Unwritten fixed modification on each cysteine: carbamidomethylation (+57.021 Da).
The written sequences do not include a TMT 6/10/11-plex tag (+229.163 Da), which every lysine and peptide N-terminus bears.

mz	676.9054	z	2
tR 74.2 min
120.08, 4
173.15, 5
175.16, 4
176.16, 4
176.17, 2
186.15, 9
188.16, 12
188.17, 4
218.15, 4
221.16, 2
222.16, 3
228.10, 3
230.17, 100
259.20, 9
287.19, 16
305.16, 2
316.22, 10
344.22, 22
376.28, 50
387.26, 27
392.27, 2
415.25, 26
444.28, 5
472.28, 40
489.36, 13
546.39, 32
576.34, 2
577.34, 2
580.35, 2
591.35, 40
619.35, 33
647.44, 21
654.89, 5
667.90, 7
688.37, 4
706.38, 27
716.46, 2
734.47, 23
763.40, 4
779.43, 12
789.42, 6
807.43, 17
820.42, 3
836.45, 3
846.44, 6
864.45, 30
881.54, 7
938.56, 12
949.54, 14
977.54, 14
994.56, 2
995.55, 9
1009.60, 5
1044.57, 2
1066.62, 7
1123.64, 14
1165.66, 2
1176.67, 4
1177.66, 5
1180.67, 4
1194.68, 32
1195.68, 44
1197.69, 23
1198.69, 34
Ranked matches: {"GGAGFSTGLK": 0.99}
Modified residues: only the fixed ones
Theoretical neutral mass: 1351.7865 Da
Error: +7.2 ppm
Matched intensity: 72%
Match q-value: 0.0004
Source protein: NADH dehydrogenase (Quinone) (Dhaf_1397, B8FNS8)
Stretches of unproven order: none
Peak labels:
m/z 120.08: imm. F
m/z 230.17: cleaved tag
m/z 259.20: a1
m/z 287.19: b1
m/z 316.22: a2
m/z 344.22: b2
m/z 376.28: y1
m/z 387.26: a3
m/z 415.25: b3
m/z 444.28: a4
m/z 472.28: b4
m/z 489.36: y2
m/z 546.39: y3
m/z 591.35: a5
m/z 619.35: b5
m/z 647.44: y4
m/z 667.90: precursor-H2O++
m/z 688.37: b6-H2O
m/z 706.38: b6
m/z 716.46: y5-H2O
m/z 734.47: y5
m/z 779.43: a7
m/z 789.42: b7-H2O
m/z 807.43: b7
m/z 836.45: a8
m/z 846.44: b8-H2O
m/z 864.45: b8
m/z 881.54: y6
m/z 938.56: y7
m/z 949.54: a9
m/z 977.54: b9
m/z 1009.60: y8
m/z 1066.62: y9

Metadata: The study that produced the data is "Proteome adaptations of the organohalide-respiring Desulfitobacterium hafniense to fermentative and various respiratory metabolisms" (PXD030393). In terms of species, the sample is from Desulfitobacterium hafniense DCB-2. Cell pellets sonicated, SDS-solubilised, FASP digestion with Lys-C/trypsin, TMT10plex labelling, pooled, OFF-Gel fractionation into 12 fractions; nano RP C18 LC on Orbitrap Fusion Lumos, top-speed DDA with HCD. Proteolytic enzyme: trypsin. Measured on Orbitrap Fusion Lumos (HCD).